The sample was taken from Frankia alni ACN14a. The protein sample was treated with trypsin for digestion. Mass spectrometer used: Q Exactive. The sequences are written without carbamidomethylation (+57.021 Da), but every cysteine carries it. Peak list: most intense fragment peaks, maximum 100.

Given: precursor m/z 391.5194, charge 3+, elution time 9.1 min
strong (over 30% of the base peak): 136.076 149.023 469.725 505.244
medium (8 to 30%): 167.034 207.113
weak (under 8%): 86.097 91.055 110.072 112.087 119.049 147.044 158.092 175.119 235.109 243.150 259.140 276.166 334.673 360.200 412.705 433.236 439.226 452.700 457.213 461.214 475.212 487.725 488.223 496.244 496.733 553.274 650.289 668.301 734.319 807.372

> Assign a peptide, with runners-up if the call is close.
- YANRDGGYTR	99%

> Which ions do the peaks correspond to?
112.087: Imm-R-17, 136.076: Imm-Y, 158.092: y1-17, 175.119: y1, 207.113: a2, 235.109: b2, 259.140: y2-17, 276.166: y2, 412.705: y7^2, 439.226: y3, 457.213: internal ANRD, 461.214: y8-17^2, 469.725: y8^2, 488.223: b4-17, 496.244: y4, 496.733: y9-17^2, 505.244: b4, 553.274: y5, 650.289: y6-18, 668.301: y6, 734.319: b7, 807.372: y7-17

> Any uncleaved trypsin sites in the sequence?
The count is 1, after R4.